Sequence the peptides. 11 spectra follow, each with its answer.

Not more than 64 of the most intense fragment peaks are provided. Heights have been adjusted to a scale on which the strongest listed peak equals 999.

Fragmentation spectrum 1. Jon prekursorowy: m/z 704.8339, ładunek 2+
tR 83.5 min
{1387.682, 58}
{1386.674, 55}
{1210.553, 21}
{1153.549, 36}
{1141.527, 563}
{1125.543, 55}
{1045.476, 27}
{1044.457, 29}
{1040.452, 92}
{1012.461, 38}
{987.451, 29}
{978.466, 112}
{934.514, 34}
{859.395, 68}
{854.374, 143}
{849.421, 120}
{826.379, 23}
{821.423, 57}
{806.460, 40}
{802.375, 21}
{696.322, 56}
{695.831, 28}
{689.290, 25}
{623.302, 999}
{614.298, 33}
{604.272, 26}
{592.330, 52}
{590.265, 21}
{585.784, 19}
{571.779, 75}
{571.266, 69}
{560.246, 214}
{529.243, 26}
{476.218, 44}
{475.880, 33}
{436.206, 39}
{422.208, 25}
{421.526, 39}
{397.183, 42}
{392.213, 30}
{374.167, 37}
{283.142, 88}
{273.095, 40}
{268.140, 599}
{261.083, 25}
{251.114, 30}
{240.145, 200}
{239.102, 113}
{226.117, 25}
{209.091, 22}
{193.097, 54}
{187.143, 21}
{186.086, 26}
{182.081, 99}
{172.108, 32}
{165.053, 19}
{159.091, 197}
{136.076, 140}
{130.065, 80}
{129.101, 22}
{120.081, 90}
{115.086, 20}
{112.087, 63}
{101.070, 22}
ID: [-17.0265]-QREYEKAAQM[+15.9949]R, fairly high, 85%
Ion assignments: b2 (268.14), y9 (1141.53), b4 (560.25), a2 (240.15), imm(Y) (136.08), y7 (849.42), y9^2+ (571.27), imm(R-NH3) (112.09), precursor-NH3^2+ (696.32), b3 (397.18), b7-NH3^2+ (436.21), b2-NH3 (251.11), precursor-H2O^2+ (695.83), b5 (689.29), imm(Q) (101.07)

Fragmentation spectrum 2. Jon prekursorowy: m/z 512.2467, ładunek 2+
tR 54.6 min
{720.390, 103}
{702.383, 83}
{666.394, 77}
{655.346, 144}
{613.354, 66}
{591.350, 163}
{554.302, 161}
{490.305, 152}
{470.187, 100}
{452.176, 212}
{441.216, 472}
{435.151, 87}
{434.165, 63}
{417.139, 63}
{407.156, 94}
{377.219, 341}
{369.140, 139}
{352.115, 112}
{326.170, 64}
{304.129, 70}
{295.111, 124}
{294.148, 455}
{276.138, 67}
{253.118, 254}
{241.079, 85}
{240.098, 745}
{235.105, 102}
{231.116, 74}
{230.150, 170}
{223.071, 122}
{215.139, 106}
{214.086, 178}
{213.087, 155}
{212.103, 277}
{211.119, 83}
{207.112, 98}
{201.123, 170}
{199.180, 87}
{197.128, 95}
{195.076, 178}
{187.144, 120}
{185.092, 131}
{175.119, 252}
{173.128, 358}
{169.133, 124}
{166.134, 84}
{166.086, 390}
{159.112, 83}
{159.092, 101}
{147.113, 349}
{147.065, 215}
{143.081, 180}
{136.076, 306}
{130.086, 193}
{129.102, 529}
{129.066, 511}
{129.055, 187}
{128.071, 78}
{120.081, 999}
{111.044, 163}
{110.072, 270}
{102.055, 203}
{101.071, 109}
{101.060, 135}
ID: [-17.0265]-QQETLFM[+15.9949]K, high, 99%
Ion assignments: imm(F) (120.08), b2 (240.10), y1-H2O (129.10), y3 (441.22), y2 (294.15), y1 (147.11), y3-CH4SO (377.22), a2 (212.10), b4-H2O (452.18), imm(E) (102.06), y1-NH3 (130.09), y2-CH4SO (230.15), y5-CH4SO (591.35), y4 (554.30), y4-CH4SO (490.31), y5 (655.35), b3 (369.14), b2-NH3 (223.07), b3-NH3 (352.12), imm(Q) (101.07), y6-CH4SO (720.39), b4 (470.19), y2-H2O (276.14)

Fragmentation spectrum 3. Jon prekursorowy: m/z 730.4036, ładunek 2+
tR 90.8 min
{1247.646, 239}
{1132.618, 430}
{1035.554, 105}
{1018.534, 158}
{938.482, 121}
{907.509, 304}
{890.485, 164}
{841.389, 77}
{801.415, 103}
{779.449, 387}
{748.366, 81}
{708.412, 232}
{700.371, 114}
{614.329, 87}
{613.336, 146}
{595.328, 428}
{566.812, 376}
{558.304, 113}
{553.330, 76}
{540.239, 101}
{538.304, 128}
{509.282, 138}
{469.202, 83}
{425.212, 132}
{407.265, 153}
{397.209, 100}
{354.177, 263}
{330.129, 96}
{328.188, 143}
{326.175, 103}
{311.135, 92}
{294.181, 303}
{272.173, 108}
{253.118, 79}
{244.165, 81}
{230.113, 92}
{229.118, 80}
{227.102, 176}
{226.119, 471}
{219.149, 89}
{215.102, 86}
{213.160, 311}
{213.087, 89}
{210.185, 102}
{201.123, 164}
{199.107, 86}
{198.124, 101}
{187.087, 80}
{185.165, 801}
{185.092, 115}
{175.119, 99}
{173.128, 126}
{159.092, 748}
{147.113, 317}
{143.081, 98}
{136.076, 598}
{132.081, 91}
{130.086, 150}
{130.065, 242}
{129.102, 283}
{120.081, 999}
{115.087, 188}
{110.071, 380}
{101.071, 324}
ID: IVDPQQALGMLFK, high, 99%
Ion assignments: imm(F) (120.08), a2 (185.17), internal PQ (226.12), y10 (1132.62), y5 (595.33), y7 (779.45), y10^2+ (566.81), imm(Q) (101.07), y1 (147.11), b2 (213.16), y8 (907.51), y2 (294.18), y1-H2O (129.10), internal PQQ (354.18), y11 (1247.65), y6 (708.41), y8-NH3 (890.49), y9-NH3 (1018.53), y3 (407.27), y1-NH3 (130.09), b3 (328.19), internal PQQA (425.21), y4 (538.30), internal DP-CO (185.09), y10-NH3^2+ (558.30), internal PQ-CO (198.12), internal DP (213.09), internal VD (215.10), internal DPQQ (469.20)

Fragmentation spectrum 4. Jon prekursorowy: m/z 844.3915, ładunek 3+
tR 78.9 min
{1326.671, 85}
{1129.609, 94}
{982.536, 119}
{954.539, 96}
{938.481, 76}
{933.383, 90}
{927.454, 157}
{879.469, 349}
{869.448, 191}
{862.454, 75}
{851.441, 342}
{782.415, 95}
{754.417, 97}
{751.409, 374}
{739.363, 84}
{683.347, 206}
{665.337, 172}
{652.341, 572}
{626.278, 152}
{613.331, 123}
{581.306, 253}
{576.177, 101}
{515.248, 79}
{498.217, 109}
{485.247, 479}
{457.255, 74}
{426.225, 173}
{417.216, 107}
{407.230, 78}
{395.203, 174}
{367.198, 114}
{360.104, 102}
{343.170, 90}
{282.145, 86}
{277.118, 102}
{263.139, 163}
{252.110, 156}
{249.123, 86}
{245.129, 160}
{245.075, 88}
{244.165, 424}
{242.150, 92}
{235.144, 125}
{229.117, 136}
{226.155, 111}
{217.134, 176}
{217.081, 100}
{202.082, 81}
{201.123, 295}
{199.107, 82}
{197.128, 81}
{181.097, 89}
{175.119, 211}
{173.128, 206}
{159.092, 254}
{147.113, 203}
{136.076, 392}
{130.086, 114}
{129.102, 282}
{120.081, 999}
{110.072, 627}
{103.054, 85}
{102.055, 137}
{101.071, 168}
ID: FEESNPFISEDEDIQVASVGYR, fairly high, 90%
Ion assignments: imm(F) (120.08), y6 (652.34), imm(Y) (136.08), y7 (751.41), y8 (879.47), y5 (581.31), y1 (175.12), y3 (395.20), imm(Q) (101.07), imm(E) (102.06), internal DED (360.10), b2 (277.12), a2 (249.12)

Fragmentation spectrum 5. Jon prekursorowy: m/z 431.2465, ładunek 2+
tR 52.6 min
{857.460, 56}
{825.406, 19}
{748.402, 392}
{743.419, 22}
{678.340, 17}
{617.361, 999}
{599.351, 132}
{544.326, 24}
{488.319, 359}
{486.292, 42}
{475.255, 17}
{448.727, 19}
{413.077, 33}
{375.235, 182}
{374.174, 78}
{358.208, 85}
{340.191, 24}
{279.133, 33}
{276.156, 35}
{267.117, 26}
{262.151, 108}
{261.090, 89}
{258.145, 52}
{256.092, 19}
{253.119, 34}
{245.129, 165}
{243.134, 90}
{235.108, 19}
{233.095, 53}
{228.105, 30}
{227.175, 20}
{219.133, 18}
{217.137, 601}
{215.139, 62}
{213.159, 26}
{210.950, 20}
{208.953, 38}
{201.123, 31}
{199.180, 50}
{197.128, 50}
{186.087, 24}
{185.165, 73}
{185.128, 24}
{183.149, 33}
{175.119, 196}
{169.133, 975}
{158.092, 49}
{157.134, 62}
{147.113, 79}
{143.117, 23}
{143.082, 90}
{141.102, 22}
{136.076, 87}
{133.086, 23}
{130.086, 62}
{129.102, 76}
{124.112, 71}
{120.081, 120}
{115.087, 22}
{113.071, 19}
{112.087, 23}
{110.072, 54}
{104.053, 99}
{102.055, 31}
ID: LMEILSR, high, 99%
Ion assignments: y5 (617.36), a2 (217.14), y6 (748.40), y4 (488.32), y1 (175.12), y3 (375.24), b2 (245.13), y5-H2O (599.35), y2 (262.15), imm(M) (104.05), internal EI (243.13), internal ME (261.09), y3-NH3 (358.21), b3 (374.17), internal EI-CO (215.14), internal ME-CO (233.10), internal IL-CO (199.18), y1-NH3 (158.09), imm(E) (102.06), internal LS (201.12), imm(R-NH3) (112.09), internal IL (227.18)

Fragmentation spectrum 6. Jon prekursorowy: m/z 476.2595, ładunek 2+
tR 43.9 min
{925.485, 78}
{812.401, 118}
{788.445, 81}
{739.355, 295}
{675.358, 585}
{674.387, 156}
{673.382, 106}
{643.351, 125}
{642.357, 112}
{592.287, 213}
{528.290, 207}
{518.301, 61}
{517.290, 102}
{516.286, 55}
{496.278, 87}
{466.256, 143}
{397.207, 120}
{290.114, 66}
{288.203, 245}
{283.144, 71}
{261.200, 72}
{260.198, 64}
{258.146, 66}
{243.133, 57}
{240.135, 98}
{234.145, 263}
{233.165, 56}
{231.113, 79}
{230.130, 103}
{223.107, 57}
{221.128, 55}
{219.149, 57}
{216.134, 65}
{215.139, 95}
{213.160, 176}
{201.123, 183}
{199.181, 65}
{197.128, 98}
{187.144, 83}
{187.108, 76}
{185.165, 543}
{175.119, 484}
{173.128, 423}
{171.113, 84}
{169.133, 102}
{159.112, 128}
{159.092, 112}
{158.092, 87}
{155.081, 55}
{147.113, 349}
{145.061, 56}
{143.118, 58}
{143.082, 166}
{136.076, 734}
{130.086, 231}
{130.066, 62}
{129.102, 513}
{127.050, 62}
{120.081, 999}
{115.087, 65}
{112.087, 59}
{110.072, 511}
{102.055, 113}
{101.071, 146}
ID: VLFGM[+15.9949]VNR, fairly high, 90%
Ion assignments: imm(F) (120.08), y6-CH4SO (675.36), a2 (185.17), y1 (175.12), y6 (739.36), y5 (592.29), y5-CH4SO (528.29), b2 (213.16), y1-NH3 (158.09), y7-CH4SO (788.45), imm(R-NH3) (112.09)

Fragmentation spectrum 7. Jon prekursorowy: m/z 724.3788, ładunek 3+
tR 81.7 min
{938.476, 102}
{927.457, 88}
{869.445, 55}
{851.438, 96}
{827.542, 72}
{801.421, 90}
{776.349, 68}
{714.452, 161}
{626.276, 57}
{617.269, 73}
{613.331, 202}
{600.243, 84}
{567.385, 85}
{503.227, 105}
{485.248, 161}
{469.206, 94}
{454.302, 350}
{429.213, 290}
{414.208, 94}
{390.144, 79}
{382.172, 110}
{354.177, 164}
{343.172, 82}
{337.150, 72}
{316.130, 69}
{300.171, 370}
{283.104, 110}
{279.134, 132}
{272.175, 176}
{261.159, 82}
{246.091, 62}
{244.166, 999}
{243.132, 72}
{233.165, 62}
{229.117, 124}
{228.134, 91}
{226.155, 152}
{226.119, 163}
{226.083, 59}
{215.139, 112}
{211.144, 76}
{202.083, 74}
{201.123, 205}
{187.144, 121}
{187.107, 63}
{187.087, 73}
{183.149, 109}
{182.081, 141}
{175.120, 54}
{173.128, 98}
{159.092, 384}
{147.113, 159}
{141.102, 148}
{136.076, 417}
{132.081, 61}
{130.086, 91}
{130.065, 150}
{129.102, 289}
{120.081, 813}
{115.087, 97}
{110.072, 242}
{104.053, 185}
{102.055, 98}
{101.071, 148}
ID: SGMNLNPQQDGTTLFIPIPK, fairly high, 90%
Ion assignments: y2 (244.17), imm(F) (120.08), y4 (454.30), y1-H2O (129.10), imm(M) (104.05), internal PQQ (354.18), y6 (714.45), y1 (147.11), y2-H2O (226.16), imm(Q) (101.07), b5 (503.23), internal PQQD (469.21), y1-NH3 (130.09), y5 (567.39), b6-NH3 (600.24), b4 (390.14), b6 (617.27), y7 (827.54)

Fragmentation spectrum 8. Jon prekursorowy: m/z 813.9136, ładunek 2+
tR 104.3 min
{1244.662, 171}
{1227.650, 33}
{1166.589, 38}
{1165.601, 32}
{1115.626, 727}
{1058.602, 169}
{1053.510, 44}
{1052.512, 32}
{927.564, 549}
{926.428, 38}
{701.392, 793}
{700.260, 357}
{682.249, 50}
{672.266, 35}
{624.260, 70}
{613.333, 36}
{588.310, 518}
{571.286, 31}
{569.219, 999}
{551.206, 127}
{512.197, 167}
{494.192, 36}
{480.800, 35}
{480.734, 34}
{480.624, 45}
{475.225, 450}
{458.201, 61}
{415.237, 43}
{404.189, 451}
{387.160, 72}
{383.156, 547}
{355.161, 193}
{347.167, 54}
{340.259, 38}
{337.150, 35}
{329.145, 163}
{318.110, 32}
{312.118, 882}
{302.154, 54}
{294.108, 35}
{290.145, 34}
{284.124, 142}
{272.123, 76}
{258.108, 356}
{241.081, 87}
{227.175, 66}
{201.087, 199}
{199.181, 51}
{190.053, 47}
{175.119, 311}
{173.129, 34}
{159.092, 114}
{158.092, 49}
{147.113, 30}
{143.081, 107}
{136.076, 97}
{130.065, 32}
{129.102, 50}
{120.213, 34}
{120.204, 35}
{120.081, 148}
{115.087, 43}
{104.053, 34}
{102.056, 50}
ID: [-17.0265]-QEAAEGMLIILAGGDR, high, 99%
Ion assignments: b6 (569.22), b3 (312.12), y7 (701.39), y11 (1115.63), y9 (927.56), b4 (383.16), y6 (588.31), y4 (404.19), y5 (475.23), b7 (700.26), internal AEG (258.11), y1 (175.12), internal EA (201.09), a4 (355.16), y12 (1244.66), y10 (1058.60), b5 (512.20), internal AAEG (329.15), a3 (284.12), b6-H2O (551.21), internal AA (143.08), b2 (241.08), internal EAA (272.12), y4-NH3 (387.16), internal LI (227.18), y5-NH3 (458.20), y3 (347.17), internal GML (302.15), internal LI-CO (199.18), imm(E) (102.06), b7-H2O (682.25), y1-NH3 (158.09), internal GMLI (415.24), internal AA-CO (115.09), b9 (926.43), internal LII (340.26), b5-H2O (494.19), b3-H2O (294.11), a7 (672.27), imm(M) (104.05), y2 (290.15), y12-NH3 (1227.65), internal EGM (318.11), y6-NH3 (571.29)

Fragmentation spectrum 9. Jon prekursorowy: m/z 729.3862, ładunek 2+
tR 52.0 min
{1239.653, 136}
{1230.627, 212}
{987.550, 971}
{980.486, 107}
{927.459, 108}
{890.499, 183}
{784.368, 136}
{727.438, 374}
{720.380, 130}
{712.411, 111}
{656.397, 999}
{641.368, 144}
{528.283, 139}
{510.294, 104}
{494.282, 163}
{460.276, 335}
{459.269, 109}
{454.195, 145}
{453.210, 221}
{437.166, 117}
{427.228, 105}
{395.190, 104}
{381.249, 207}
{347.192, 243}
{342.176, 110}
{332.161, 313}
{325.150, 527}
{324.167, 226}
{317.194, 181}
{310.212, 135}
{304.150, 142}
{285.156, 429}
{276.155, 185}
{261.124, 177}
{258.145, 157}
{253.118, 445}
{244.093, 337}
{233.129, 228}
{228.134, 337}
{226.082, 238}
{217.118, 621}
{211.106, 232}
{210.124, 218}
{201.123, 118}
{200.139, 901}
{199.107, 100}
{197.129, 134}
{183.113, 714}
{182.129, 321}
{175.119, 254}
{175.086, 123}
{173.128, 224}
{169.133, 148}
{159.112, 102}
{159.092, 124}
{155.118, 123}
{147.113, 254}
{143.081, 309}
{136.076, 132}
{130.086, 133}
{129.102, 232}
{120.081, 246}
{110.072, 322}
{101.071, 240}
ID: QVNEPYAPVLAEK, high, 99%
Ion assignments: y6 (656.40), y9 (987.55), a2 (200.14), b3-NH3 (325.15), y7 (727.44), b2 (228.13), internal NE (244.09), y4 (460.28), internal PYA (332.16), y1 (147.11), y3 (347.19), a1 (101.07), internal NE-H2O (226.08), y1-H2O (129.10), b2-NH3 (211.11), internal PY-CO (233.13), b3-H2O (324.17), b4-H2O (453.21), b2-H2O (210.12), y11 (1230.63), internal APVL (381.25), y2 (276.16), y8 (890.50), internal PY (261.12), y9^2+ (494.28), y2-H2O (258.15), internal PV-CO (169.13), b4-NH3 (454.20), internal PYAPVL (641.37), internal PYAPV (528.28), b7-H2O (784.37), internal PVL (310.21), internal PV (197.13), y1-NH3 (130.09), imm(Y) (136.08), precursor-H2O^2+ (720.38), b3 (342.18), b9-H2O (980.49), internal PVLAE (510.29)

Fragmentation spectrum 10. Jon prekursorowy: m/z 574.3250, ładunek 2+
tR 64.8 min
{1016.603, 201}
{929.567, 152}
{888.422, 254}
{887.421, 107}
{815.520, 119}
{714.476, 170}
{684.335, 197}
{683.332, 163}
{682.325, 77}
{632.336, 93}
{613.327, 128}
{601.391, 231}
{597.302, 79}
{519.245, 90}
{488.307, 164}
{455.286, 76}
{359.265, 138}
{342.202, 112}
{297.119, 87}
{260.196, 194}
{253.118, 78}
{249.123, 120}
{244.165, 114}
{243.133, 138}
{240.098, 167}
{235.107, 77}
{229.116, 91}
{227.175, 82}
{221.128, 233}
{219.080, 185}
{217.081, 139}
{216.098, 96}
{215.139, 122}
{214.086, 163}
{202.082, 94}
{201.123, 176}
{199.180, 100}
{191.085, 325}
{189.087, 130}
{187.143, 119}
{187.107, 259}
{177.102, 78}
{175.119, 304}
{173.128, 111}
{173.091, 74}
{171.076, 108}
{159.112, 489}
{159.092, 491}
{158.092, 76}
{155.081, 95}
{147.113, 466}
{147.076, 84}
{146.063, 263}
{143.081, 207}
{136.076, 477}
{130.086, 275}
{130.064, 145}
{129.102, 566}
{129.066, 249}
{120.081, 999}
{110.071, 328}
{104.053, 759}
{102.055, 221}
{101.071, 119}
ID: MSNTLLEVIK, high, 99%
Ion assignments: imm(M) (104.05), y1-H2O (129.10), y1 (147.11), a2 (191.09), y1-NH3 (130.09), y5 (601.39), imm(E) (102.06), y9 (1016.60), y2 (260.20), b2 (219.08), y6 (714.48), y4 (488.31), y8 (929.57), y3 (359.27), y7 (815.52), internal LEV (342.20), internal LLEV (455.29)

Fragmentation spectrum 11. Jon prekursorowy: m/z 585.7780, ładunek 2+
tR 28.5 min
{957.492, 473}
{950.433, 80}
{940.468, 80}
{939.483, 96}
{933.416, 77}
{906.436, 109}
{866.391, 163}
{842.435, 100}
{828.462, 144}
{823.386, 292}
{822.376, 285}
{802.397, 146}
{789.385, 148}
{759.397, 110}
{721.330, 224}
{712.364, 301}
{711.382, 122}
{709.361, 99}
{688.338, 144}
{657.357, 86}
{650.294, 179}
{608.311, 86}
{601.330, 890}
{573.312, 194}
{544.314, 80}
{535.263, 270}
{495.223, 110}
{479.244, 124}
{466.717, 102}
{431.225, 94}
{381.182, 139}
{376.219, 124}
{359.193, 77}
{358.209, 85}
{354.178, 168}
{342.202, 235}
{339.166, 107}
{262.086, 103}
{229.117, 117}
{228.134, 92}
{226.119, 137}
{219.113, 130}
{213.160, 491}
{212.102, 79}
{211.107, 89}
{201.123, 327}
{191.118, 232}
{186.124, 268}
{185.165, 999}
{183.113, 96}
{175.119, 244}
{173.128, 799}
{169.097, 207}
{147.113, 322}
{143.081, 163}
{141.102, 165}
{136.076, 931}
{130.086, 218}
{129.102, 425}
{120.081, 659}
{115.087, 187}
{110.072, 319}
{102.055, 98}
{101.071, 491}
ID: SLM[+15.9949]NTLNSM[+15.9949]K, high, 99%
Ion assignments: a2 (173.13), y1-H2O (129.10), b2 (201.12), y1 (147.11), y7 (823.39), y1-NH3 (130.09), y3 (381.18), y7-CH4SO (759.40), y4 (495.22), y8-CH4SO (906.44), y6 (709.36), b2-H2O (183.11), y4-CH4SO (431.23), y5 (608.31)

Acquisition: Sampled organism(s): Drosophila melanogaster. Proteins were cut into peptides with trypsin. Mass spectrometer: Q Exactive. Fragmentation method: HCD.